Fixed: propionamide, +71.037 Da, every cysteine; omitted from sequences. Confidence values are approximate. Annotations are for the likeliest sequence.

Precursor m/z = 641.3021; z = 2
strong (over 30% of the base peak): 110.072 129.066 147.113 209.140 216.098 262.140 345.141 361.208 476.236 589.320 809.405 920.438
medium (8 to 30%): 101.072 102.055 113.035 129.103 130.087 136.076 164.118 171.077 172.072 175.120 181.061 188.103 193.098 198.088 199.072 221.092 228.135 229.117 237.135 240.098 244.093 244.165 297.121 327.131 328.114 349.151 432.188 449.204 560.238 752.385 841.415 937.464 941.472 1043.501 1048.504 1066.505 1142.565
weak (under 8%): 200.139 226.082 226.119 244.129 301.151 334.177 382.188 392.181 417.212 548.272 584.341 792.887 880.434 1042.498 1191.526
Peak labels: b2 216.098, y7 809.405, y4 476.236, y2 262.140, b3 345.141, y3 361.208, y5 589.320, y1 147.113, y8-NH3 920.438, b2-NH3 199.072, y9 1066.505, b3-NH3 328.114, y1-H2O 129.103, Imm-Y 136.076, b3-H2O 327.131, y6 752.385, GYID internal 449.204, y8 937.464, y1-NH3 130.087, NE internal 244.093, GY internal 221.092, a2 188.103, b2-H2O 198.088, Imm-Q 101.072, y9-H2O 1048.504, ID internal 229.117, QGY internal 349.151, Imm-E 102.055, GY-CO internal 193.098, GYI internal 334.177, NE-H2O internal 226.082, YID internal 392.181, y2-H2O 244.129
Assignment: TNEQGYIDVDK [near certain, 99%]
Modifications: none
Precursor mass error: +0.9 ppm
Matched intensity: 67%
Bond coverage: 9 of 10
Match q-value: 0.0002
Order not fixed by the main ion series: T1-N2

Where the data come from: Digest: trypsin. The instrument in this experiment was Q Exactive.